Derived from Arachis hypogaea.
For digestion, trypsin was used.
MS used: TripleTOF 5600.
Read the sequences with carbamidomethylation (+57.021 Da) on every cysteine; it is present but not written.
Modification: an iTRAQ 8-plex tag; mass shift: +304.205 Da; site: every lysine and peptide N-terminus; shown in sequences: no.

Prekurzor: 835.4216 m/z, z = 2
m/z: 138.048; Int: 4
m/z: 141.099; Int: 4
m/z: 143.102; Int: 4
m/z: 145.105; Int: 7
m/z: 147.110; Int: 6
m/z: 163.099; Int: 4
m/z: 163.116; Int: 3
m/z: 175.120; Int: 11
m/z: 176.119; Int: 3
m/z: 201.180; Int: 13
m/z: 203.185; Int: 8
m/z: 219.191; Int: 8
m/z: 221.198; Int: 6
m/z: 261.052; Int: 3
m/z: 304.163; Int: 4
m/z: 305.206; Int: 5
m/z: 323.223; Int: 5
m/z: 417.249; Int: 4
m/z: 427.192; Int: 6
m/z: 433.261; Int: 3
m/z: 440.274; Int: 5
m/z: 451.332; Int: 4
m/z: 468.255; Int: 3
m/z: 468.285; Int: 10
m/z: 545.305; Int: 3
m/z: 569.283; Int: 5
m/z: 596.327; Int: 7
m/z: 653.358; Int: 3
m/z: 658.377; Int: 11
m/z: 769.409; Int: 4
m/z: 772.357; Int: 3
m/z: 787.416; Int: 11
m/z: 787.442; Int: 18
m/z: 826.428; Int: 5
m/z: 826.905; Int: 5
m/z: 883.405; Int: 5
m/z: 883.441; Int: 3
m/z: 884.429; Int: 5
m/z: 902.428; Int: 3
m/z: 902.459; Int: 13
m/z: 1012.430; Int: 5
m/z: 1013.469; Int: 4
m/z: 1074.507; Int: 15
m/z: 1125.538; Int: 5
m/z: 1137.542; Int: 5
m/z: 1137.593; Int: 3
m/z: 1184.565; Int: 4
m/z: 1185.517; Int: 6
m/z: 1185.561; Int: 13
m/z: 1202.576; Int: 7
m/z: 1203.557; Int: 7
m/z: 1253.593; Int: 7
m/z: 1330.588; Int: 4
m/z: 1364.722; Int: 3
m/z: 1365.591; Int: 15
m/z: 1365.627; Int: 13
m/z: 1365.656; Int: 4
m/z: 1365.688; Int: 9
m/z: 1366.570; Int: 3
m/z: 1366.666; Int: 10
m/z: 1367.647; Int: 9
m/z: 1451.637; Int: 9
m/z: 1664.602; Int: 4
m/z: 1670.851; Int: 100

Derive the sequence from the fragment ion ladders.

A precursor at m/z 835.4216 with charge 2+ means a neutral mass of 1668.829 Da.

For the y series, read from the C-terminus and start from water plus a proton (19.018):
y1 175.120: +156.102 = R
y2 304.163: +129.043 = E
y3 417.249: +113.086 = L/I
y4 545.305: +128.056 = Q
y5 658.377: +113.072 = L/I
y7 902.459: +244.082 = tentatively D + E, or M(+15.99) + P, order unknown
y9 1074.507: +172.048 = tentatively D + G, order unknown
y10 1202.576: +128.069 = Q
Difference between MH+ and the last y ion: 467.26 = Y with the terminal +304.21

b series from the N-terminal end, starting value H+ (1.007):
b1 468.285: +467.278 = Y with the terminal +304.21
b2 596.327: +128.042 = Q
b3 653.358: +57.031 = G
b5 883.405: +230.047 = possibly D + D
b7 1125.538: +242.133 = tentatively E + L/I, order unknown
b8 1253.593: +128.055 = Q
b9 1366.666: +113.073 = L/I
The last b ion falls 285.16 short of MH+ minus water, which corresponds to tentatively E + R, or V + W, order unknown

Joining the ladders at b 653.358 and y 902.459: 115.03 = D
Joining the ladders at b 883.405 and y 902.459: 115.02 = possibly D
Joining the ladders at b 883.405 and y 658.377: 129.06 = E

That gives YQGD[gap 115.02]ELQLER; these steps do not settle the rest. Mass does not tell L from I, so L stands for either.

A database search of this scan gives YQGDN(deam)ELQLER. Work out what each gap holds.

Gap 115.02 -> N(deam) (115.027)
Its calculated mass is 1668.826 Da, and the precursor gives 1668.829.

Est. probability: 0.99
Explained peaks: y1+ = 175.120; y2+ = 304.163; y3+ = 417.249; a1+ = 440.274; b1+ = 468.285; y4+ = 545.305; b2+ = 596.327; b3+ = 653.358; y5+ = 658.377; y6-H2O+ = 769.409; y6+ = 787.442; parent-H2O++ = 826.428; parent-NH3++ = 826.905; b5+ = 883.405; y7+ = 902.459; y9+ = 1074.507; b7+ = 1125.538; y10-H2O+ = 1184.565; y10-NH3+ = 1185.517; y10+ = 1202.576; b8+ = 1253.593; b9+ = 1366.666